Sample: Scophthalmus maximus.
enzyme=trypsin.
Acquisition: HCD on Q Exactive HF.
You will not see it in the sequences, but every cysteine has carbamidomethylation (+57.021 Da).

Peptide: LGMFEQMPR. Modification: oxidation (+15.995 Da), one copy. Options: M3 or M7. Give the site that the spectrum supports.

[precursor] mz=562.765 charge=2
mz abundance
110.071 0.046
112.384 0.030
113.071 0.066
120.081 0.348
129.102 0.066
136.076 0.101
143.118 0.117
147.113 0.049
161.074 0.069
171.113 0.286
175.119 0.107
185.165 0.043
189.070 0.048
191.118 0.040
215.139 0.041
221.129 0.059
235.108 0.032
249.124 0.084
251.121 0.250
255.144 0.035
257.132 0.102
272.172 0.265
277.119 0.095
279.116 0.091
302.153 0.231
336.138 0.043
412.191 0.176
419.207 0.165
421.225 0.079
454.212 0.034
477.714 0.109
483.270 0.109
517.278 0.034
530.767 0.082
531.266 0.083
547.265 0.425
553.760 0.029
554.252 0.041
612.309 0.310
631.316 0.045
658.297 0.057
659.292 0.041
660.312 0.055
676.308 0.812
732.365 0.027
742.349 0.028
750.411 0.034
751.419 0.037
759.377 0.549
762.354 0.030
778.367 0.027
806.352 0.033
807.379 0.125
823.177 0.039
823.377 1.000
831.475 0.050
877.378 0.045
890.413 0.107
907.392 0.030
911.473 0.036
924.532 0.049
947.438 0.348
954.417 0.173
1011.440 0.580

M7, not M3, is consistent with y4 at 547.265, y5 at 676.308 and y6 at 823.377. The modification resides on M7; written in full, LGMFEQM(ox)PR.

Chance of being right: 0.99
Peak assignments:
- 175.119: y1
- 272.172: y2
- 419.207: y3
- 547.265: y4
- 676.308: y5
- 823.377: y6
- 412.191: y6^2+
- 954.417: y7
- 477.714: y7^2+
- 1011.440: y8
- 171.113: b2
- 302.153: b3
- 255.144: y2-NH3
- 483.270: y4-CH4SO
- 612.309: y5-CH4SO
- 658.297: y5-H2O
- 759.377: y6-CH4SO
- 806.352: y6-NH3
- 890.413: y7-CH4SO
- 947.438: y8-CH4SO
- 143.118: a2
- 530.767: precursor-CH4SO^2+
- 553.760: precursor-H2O^2+
- 554.252: precursor-NH3^2+
- 161.074: int GM-CO
- 189.070: int GM
- 249.124: int FE-CO
- 251.121: int MF-CO
- 277.119: int FE
- 279.116: int MF
- 336.138: int GMF
- 120.081: immonium F
- 531.266: precursor-CH4SO^2+ isotope